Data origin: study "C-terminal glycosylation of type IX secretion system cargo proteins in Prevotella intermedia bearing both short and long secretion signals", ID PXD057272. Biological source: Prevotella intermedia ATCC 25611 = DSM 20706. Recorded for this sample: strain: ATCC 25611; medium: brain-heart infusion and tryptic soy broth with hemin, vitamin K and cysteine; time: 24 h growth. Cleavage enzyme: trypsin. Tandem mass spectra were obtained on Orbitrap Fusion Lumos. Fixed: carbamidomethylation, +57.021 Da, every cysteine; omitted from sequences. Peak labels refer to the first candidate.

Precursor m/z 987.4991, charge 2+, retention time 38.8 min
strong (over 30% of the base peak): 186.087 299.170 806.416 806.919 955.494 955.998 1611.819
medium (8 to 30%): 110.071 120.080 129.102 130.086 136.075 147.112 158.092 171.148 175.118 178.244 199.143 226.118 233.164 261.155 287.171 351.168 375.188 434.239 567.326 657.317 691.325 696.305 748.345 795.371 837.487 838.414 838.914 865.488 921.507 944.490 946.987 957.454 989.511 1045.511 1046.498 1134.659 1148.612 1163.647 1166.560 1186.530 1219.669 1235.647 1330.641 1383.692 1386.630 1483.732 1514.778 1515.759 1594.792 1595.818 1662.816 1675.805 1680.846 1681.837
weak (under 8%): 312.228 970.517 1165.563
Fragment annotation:
147.112  y1
351.168  y3
838.414  y15²⁺
186.087  b2
299.170  b3
865.488  b8
1219.669  b12
1680.846  b16
129.102  y1-H2O
130.086  y1-NH3
287.171  y3-CH4SO
434.239  y4-CH4SO
691.325  y6-CH4SO
748.345  y7-CH4SO
1045.511  y10-CH4SO
1514.778  y14-CH4SO
1611.819  y15-CH4SO
806.416  y15-CH4SO²⁺
158.092  a2
837.487  a8
955.494  precursor-CH4SO²⁺
567.326  int(PALRE)
120.080  Imm-F
806.919  y15-CH4SO²⁺ isotope
838.914  y15²⁺ isotope
955.998  precursor-CH4SO²⁺ isotope
1681.837  b16 isotope
Call: NAIPALREPSLGPCFGM(ox)K (confidence 0.90)
Mods: oxidation on M17
Elemental formula: C86H140N24O25S2
Monoisotopic mass: 1972.9863 Da
Precursor mass error: -1.3 ppm
Species: Prevotella intermedia
Stretches of unproven order: N1-A2, P4-E8, P9-G12, P13-F15